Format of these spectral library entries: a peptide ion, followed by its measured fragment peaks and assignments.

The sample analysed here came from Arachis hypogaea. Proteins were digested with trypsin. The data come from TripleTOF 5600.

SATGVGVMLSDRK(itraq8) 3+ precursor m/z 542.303
1. m/z: 110.070; Int: 74
2. m/z: 129.101; Int: 30
3. m/z: 131.080; Int: 45 [a2]
4. m/z: 136.075; Int: 36
5. m/z: 138.036; Int: 26
6. m/z: 141.094; Int: 25
7. m/z: 143.100; Int: 33
8. m/z: 145.097; Int: 21
9. m/z: 145.107; Int: 23
10. m/z: 147.108; Int: 20
11. m/z: 157.095; Int: 16
12. m/z: 159.075; Int: 38 [b2]
13. m/z: 159.103; Int: 22
14. m/z: 160.088; Int: 20
15. m/z: 161.109; Int: 20
16. m/z: 163.094; Int: 12
17. m/z: 163.111; Int: 20
18. m/z: 175.118; Int: 23
19. m/z: 201.182; Int: 100
20. m/z: 203.183; Int: 32
21. m/z: 205.189; Int: 14
22. m/z: 219.192; Int: 54
23. m/z: 221.191; Int: 16
24. m/z: 223.198; Int: 12
25. m/z: 299.133; Int: 14 [b4-H2O]
26. m/z: 305.206; Int: 22
27. m/z: 305.210; Int: 28 [whole tag]
28. m/z: 323.223; Int: 44
29. m/z: 404.280; Int: 21
30. m/z: 418.296; Int: 11
31. m/z: 433.267; Int: 14
32. m/z: 451.308; Int: 35
33. m/z: 451.324; Int: 27 [y1]
34. m/z: 527.300; Int: 11 [y6^2+]
35. m/z: 534.323; Int: 17
36. m/z: 607.427; Int: 11 [y2]
37. m/z: 905.485; Int: 15
38. m/z: 1209.689; Int: 60 [y8]
39. m/z: 1210.656; Int: 10
40. m/z: 1365.785; Int: 23 [y10]
Assignment confidence: very high, 99%